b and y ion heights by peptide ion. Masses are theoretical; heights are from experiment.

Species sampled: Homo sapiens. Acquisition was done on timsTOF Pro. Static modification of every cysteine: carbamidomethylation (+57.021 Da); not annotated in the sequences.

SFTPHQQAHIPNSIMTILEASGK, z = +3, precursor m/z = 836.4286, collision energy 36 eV
m=433.208;h=56 b4
m=517.744;h=66 b9²⁺
m=574.286;h=100 b10²⁺
m=680.861;h=73 y13²⁺
m=717.414;h=56 y7
m=818.462;h=75 y8
m=826.384;h=46 b7
m=841.451;h=58 y16²⁺
m=897.421;h=24 b8
m=969.509;h=67 y18²⁺
m=1034.480;h=59 b9
m=1073.541;h=49 b19²⁺
m=1086.565;h=87 y20²⁺
m=1109.060;h=59 b20²⁺
m=1137.089;h=54 y21²⁺
m=1147.564;h=42 b10
m=1360.714;h=61 y13

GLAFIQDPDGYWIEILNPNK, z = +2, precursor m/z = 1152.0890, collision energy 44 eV
m=242.150;h=87 b3
m=261.156;h=87 y2
m=358.208;h=100 y3
m=389.218;h=75 b4
m=502.302;h=91 b5
m=585.336;h=77 y5
m=630.361;h=30 b6
m=745.388;h=77 b7
m=827.462;h=65 y7
m=940.546;h=30 y8
m=957.468;h=64 b9
m=1177.552;h=46 b11
m=1476.716;h=65 b13
m=1673.817;h=42 y14

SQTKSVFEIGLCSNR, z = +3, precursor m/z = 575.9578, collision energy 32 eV
m=474.732;h=28 y8²⁺
m=631.341;h=100 b6
m=641.316;h=15 y11²⁺
m=649.309;h=30 y5
m=705.364;h=19 y12²⁺
m=706.330;h=7 y6
m=819.414;h=24 y7

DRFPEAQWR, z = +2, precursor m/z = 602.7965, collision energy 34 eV
m=419.204;h=74 b3
m=489.257;h=81 y3
m=516.257;h=85 b4
m=560.294;h=85 y4
m=645.299;h=100 b5
m=689.337;h=39 y5
m=786.389;h=56 y6
m=933.458;h=95 y7
m=1030.474;h=58 b8

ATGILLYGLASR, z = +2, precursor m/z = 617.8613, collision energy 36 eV
m=230.114;h=79 b3
m=343.198;h=50 b4
m=456.282;h=55 b5
m=503.294;h=81 y5
m=666.357;h=100 y6
m=732.429;h=57 b7
m=779.441;h=18 y7
m=892.525;h=57 y8
m=1062.631;h=53 y10

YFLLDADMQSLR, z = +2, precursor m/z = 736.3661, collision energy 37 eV
m=311.139;h=25 b2
m=375.235;h=47 y3
m=424.223;h=70 b3
m=503.294;h=32 y4
m=634.334;h=46 y5
m=652.334;h=51 b5
m=749.361;h=49 y6
m=820.398;h=57 y7
m=935.425;h=100 y8
m=1048.509;h=56 y9
m=1161.593;h=47 y10

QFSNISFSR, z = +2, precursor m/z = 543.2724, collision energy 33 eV
m=409.219;h=59 y3
m=496.251;h=100 y4
m=609.336;h=18 y5
m=723.378;h=71 y6
m=810.410;h=41 y7
m=957.479;h=35 y8

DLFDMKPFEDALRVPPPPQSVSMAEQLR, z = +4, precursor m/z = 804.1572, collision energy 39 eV
m=416.262;h=75 y3
m=491.214;h=85 b4
m=545.304;h=94 y4
m=616.341;h=67 y5
m=622.254;h=35 b5
m=671.843;h=18 y12²⁺
m=747.382;h=81 y6
m=789.885;h=100 b13²⁺
m=834.414;h=81 y7
m=839.419;h=81 b14²⁺
m=887.945;h=47 b15²⁺
m=933.482;h=51 y8
m=936.472;h=50 b16²⁺
m=1020.514;h=40 y9
m=1097.554;h=43 b19²⁺
m=1245.626;h=43 y11

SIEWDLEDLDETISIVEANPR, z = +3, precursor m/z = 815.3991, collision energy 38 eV
m=443.243;h=6 y8²⁺
m=457.252;h=60 y4
m=586.294;h=79 y5
m=631.272;h=49 b5
m=685.363;h=100 y6
m=744.356;h=6 b6
m=798.447;h=59 y7
m=885.479;h=53 y8
m=988.426;h=46 b8
m=998.563;h=44 y9

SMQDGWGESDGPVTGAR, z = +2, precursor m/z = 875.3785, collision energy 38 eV
m=303.178;h=43 y3
m=404.225;h=79 y4
m=462.165;h=54 b4
m=519.187;h=69 b5
m=600.346;h=25 y6
m=657.368;h=76 y7
m=705.266;h=40 b6
m=762.288;h=100 b7
m=772.395;h=38 y8
m=859.427;h=57 y9
m=891.330;h=59 b8
m=988.469;h=51 y10
m=1045.491;h=49 y11
m=1093.389;h=18 b10
m=1150.411;h=58 b11
m=1231.570;h=31 y12
m=1288.592;h=32 y13
m=1403.619;h=39 y14

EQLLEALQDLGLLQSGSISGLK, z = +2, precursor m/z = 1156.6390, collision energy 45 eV
m=404.250;h=100 y4
m=484.277;h=49 b4
m=604.366;h=87 y6
m=613.319;h=92 b5
m=661.388;h=33 y7
m=684.356;h=56 b6
m=748.420;h=71 y8
m=797.440;h=69 b7
m=876.479;h=54 y9
m=925.499;h=38 b8
m=989.563;h=60 y10
m=1040.526;h=46 b9
m=1153.610;h=39 b10
m=1159.668;h=55 y12
m=1272.752;h=29 y13
m=1436.800;h=49 b13